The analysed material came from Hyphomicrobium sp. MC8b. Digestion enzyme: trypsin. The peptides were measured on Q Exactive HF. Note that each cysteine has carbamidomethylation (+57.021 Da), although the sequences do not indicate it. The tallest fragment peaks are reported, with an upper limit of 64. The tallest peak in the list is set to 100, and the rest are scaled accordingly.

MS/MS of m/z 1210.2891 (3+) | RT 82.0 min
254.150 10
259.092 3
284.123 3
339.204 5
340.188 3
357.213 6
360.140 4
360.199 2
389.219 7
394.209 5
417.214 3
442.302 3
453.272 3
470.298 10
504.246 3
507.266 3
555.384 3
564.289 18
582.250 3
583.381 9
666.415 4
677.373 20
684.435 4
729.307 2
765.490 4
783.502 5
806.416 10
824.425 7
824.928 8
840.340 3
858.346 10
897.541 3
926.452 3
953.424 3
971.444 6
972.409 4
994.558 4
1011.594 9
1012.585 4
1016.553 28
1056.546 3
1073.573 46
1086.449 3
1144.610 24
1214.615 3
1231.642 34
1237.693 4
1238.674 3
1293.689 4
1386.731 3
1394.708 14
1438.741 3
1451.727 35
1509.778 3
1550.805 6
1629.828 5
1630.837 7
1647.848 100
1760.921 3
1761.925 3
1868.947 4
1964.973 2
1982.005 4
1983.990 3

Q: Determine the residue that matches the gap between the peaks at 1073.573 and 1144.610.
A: For a gap of 71.037, the match is alanine (A), with residue mass 71.037.

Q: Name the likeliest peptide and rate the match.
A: DKLILTVNNPEGGSATEEIPVGYSAGPLEIGFNAR
Match confidence: 99%

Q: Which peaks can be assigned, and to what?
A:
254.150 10 internal PVG
259.092 3 internal EE
284.123 3 internal PEG
339.204 5 b3-H2O
340.188 3 b3-NH3
357.213 6 b3
360.140 4 internal TEE
360.199 2 y3
389.219 7 unknown
394.209 5 unknown
417.214 3 internal PVGY
442.302 3 a4
453.272 3 b4-NH3
470.298 10 b4
504.246 3 internal PVGYS
507.266 3 y4
555.384 3 a5
564.289 18 y5
582.250 3 unknown
583.381 9 b5
666.415 4 b6-H2O
677.373 20 y6
684.435 4 b6
729.307 2 unknown
765.490 4 b7-H2O
783.502 5 b7
806.416 10 y7
824.425 7 y16++
824.928 8 y16++ iso1
840.340 3 unknown
858.346 10 unknown
897.541 3 b8
926.452 3 b18-NH3++
953.424 3 unknown
971.444 6 unknown
972.409 4 unknown
994.558 4 b9-NH3
1011.594 9 unknown
1012.585 4 unknown
1016.553 28 y9
1056.546 3 y10-NH3
1073.573 46 y10
1086.449 3 unknown
1144.610 24 y11
1214.615 3 y12-NH3
1231.642 34 y12
1237.693 4 unknown
1238.674 3 unknown
1293.689 4 unknown
1386.731 3 unknown
1394.708 14 y13
1438.741 3 b14
1451.727 35 y14
1509.778 3 b15
1550.805 6 y15
1629.828 5 y16-H2O
1630.837 7 y16-H2O iso1
1647.848 100 y16
1760.921 3 y17
1761.925 3 y17 iso1
1868.947 4 unknown
1964.973 2 b19-NH3
1982.005 4 b19
1983.990 3 unknown

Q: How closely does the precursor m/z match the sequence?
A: A theoretical m/z of 1210.2880 puts the error at +0.9 ppm.

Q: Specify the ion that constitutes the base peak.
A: m/z 1647.848 represents y16, namely the last 16 residues (PVGYSAGPLEIGFNAR), charge 1+.